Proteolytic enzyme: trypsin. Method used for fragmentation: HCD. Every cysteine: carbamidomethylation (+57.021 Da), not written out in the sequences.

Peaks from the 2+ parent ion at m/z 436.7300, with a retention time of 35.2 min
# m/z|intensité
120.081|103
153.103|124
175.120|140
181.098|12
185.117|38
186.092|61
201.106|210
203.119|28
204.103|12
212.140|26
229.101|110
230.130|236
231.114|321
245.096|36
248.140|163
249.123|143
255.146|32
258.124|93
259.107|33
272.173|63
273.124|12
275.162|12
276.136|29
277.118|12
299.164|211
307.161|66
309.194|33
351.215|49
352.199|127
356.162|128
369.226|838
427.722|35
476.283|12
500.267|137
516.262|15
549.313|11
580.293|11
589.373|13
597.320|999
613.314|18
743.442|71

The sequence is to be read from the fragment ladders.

Precursor record: m/z 436.7300 | charge 2+ | neutral mass 871.445 Da.

y ions in order from the C-terminus, measured from water plus a proton (19.018):
y1 175.120: +156.102 = R
y2 272.173: +97.053 = P
y3 369.226: +97.053 = P
y4 500.267: +131.041 = M
y5 597.320: +97.053 = P
Delta mass, final y ion to intact peptide (MH+): 275.13 = a gap (could be F + Q, or K + M(+15.99), in either order)

Together the steps give [gap 275.13]PMPPR, with each open stretch written as its mass.

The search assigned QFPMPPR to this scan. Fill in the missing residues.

275.13 Da is QF, whose residues add up to 275.127.
Whole peptide: calculated 871.437 Da, measured 871.445.

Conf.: 0.99
Peak annotations: 175.120: y1+, 272.173: y2+, 369.226: y3+, 500.267: y4+, 597.320: y5+, 299.164: y5++, 276.136: b2+, 255.146: y2-NH3+, 351.215: y3-H2O+, 352.199: y3-NH3+, 580.293: y5-NH3+, 258.124: b2-H2O+, 259.107: b2-NH3+, 356.162: b3-NH3+, 248.140: a2+, 427.722: parent-H2O++, 201.106: PM-CO internal, 229.101: PM internal, 120.081: immonium F